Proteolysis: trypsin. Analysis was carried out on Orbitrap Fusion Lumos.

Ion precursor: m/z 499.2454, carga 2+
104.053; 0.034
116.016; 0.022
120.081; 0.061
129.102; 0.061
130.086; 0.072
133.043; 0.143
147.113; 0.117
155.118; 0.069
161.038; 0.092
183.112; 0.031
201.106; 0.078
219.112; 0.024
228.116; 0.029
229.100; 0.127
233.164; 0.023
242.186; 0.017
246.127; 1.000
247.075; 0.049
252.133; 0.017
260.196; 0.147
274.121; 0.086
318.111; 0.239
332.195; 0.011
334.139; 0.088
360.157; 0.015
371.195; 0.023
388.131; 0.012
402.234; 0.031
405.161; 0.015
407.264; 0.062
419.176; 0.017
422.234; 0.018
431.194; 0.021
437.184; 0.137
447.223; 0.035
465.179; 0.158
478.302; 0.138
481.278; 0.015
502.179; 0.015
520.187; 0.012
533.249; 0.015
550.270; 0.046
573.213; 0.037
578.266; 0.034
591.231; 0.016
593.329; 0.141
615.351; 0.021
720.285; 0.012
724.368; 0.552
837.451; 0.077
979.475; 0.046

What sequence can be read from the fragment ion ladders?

Neutral precursor mass: 996.476 Da, from m/z 499.2454 at charge 2+.

Here is the y series, read from the C-terminus and starting from water plus a proton (19.018):
y1 147.113: +128.095 = K
y2 260.196: +113.083 = L/I
y3 407.264: +147.068 = F
y4 478.302: +71.038 = A
y5 593.329: +115.027 = D
y6 724.368: +131.039 = M
y7 837.451: +113.083 = L/I
Last y ion to MH+: 160.03 = C(+57.02)

Starting from a proton (1.007), the b series reads from the N-terminus:
b2 274.121: +273.114 = tentatively C(+57.02) + L/I, or S + W, order unknown
b3 405.161: +131.040 = M
b4 520.187: +115.026 = D
b5 591.231: +71.044 = A
Interval from the last b ion to the full peptide (MH+ less H2O): 388.24 = a stretch that the mass alone does not identify

The peptide comes out as C(cam)IMDAFIK, calculated mass 996.477 Da. The masses do not tell L from I, so that choice is not read from the ladders.

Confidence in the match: 99%
Assigned peaks: 104.053 [M immonium]; 120.081 [F immonium]; 129.102 [y1-H2O+]; 130.086 [y1-NH3+]; 133.043 [a1+]; 147.113 [y1+]; 219.112 [internal-AF]; 242.186 [y2-H2O+]; 246.127 [a2+]; 247.075 [internal-MD]; 260.196 [y2+]; 274.121 [b2+]; 318.111 [internal-MDA]; 332.195 [internal-AFI]; 334.139 [internal-DAF]; 360.157 [internal-IMD]; 405.161 [b3+]; 407.264 [y3+]; 431.194 [internal-IMDA]; 447.223 [internal-DAFI]; 465.179 [internal-MDAF]; 478.302 [y4+]; 502.179 [b4-H2O+]; 520.187 [b4+]; 573.213 [b5-H2O+]; 591.231 [b5+]; 593.329 [y5+]; 720.285 [b6-H2O+]; 724.368 [y6+]; 837.451 [y7+]